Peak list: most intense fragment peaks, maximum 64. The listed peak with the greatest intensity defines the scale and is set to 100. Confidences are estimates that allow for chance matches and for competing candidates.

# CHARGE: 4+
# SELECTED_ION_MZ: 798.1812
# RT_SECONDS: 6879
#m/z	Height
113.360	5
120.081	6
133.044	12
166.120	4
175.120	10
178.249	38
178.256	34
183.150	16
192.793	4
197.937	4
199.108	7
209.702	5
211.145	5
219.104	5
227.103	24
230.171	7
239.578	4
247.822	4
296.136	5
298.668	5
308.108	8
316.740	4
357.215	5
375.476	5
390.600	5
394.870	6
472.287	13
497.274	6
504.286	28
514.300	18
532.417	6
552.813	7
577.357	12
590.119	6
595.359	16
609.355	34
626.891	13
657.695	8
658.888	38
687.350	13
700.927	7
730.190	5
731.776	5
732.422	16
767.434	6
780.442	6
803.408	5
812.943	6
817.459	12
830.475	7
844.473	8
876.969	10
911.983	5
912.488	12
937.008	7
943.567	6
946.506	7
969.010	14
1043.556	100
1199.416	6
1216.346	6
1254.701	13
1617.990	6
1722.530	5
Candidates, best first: {"(tmt)-SM(ox)AK(tmt)DPIVFC(cam)QANPIPEIW(kyn)PIER": "fairly confident, 90%"}
Elemental formula: C138[13C]8H231N33[15N]2O40S2; Share of listed intensity explained: 54%; Bonds covered: 12 of 22; From protein: Malate dehydrogenase (Oxaloacetate-decarboxylating) (NADP(+)) (Dhaf_3085, B8G047); Taxon: Desulfitobacterium hafniense; Precursor neutral mass: 3188.696 Da; Stretches of unproven order: S1-D5, C10-A12, P14-I15, I18-W19, P20-E22
What each peak is: [(175.12, "y1 +R"), (514.30, "y4 +PIE"), (817.46, "y6 +IW(kyn)"), (946.51, "y7 +E"), (1043.56, "y8 +P"), (504.29, "b5²⁺"), (552.81, "b6²⁺ +P"), (609.36, "b7²⁺ +I"), (658.89, "b8²⁺ +V"), (732.42, "b9²⁺ +F"), (911.98, "b12²⁺ +C(cam)QA"), (969.01, "b13²⁺ +N"), (497.27, "y4-NH3"), (687.35, "y5-NH3"), (943.57, "b5-CH4SO"), (183.15, "internal-PI-CO"), (199.11, "internal-PE-CO"), (211.15, "internal-PI"), (227.10, "internal-PE"), (308.11, "internal-FC(cam)"), (120.08, "immonium F"), (133.04, "immonium C(cam)"), (230.17, "cleaved tag")]

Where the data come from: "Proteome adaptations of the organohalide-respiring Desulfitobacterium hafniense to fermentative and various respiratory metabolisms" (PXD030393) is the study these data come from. The sample was sourced from Desulfitobacterium hafniense DCB-2. Sample conditions: strain: DCB-2; material: cells; extract: OFF-Gel peptide fraction; fraction: 03. Proteolysis was carried out with trypsin. Instrument and fragmentation method: Orbitrap Fusion Lumos, HCD.